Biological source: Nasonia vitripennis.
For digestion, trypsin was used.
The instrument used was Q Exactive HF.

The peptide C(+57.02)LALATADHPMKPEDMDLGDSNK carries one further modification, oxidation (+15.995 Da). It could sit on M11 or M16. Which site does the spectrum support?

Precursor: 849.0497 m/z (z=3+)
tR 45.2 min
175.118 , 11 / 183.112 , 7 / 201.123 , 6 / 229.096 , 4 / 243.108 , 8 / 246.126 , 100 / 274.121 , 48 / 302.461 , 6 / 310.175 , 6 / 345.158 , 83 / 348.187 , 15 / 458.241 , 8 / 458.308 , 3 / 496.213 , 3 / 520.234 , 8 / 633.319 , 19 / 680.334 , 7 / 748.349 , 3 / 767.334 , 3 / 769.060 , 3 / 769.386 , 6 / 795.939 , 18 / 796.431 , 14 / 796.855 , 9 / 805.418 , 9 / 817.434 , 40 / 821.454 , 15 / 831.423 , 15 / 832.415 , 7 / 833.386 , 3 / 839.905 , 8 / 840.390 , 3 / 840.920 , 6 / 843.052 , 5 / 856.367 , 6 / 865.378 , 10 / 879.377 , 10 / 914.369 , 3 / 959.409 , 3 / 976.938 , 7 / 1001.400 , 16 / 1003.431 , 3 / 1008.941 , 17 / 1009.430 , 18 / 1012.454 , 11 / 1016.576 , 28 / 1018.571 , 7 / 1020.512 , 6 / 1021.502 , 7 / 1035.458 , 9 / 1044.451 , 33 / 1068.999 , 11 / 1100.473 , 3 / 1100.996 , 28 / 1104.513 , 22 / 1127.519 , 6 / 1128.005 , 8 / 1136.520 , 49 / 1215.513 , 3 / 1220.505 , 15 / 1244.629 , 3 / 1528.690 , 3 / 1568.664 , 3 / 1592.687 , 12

M11 fits y8 at 879.377 and y11 at 1220.505; the alternative, M16, fails to. The peptide is C(+57.02)LALATADHPM(+15.99)KPEDMDLGDSNK, with the modification on M11.

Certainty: almost certain
Explained peaks:
a2	246.126
b2	274.121
b3	345.158
y3	348.187
b4	458.241
y5	520.234
y6	633.319
y7	748.349
y14++	796.855
parent-H2O+++	843.052
y15-H2O++	856.367
y15++	865.378
y8	879.377
y16-NH3++	914.369
y18-CH4SO++	976.938
y18++	1008.941
y19-CH4SO++	1012.454
y19++	1044.451
y20-CH4SO++	1068.999
y20++	1100.996
y21-CH4SO++	1104.513
y21-NH3++	1128.005
y21++	1136.520
y11	1220.505
y14-CH4SO	1528.690
y14	1592.687